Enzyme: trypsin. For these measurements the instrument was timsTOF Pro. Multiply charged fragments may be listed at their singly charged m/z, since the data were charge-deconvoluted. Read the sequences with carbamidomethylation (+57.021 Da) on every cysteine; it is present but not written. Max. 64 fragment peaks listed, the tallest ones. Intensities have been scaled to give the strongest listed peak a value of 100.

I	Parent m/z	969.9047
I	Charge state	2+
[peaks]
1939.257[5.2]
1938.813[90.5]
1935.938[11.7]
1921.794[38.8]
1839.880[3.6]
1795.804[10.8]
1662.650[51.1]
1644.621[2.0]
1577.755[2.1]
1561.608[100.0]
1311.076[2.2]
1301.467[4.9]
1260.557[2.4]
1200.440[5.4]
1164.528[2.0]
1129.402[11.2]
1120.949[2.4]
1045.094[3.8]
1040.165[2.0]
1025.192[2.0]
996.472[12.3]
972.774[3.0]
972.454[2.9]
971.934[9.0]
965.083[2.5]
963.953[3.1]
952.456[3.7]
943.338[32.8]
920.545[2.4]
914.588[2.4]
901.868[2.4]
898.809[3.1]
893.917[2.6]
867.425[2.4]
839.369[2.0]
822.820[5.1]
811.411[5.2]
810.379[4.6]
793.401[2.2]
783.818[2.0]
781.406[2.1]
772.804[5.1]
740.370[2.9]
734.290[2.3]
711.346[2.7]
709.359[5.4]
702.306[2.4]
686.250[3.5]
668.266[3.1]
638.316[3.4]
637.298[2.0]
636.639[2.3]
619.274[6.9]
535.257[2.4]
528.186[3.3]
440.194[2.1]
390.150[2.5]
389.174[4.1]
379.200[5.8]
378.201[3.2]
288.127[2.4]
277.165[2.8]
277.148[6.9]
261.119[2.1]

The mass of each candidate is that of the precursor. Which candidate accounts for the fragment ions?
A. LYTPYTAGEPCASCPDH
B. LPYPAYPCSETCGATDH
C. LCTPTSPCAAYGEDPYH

A = LYTPYTAGEPCASCPDH. Matched ions (b and y): 11 for A, 0 for B and 1 for C.

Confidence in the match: 99%
Ions assigned: y14 (1561.61), y15 (1662.65), y8 (943.34), b9 (996.47), y10 (1129.40), internal PYTAGE (619.27), y11 (1200.44), y15-H2O(2+) (822.82), y6 (686.25), b5 (638.32), y4 (528.19), b3 (378.20), b8 (867.43)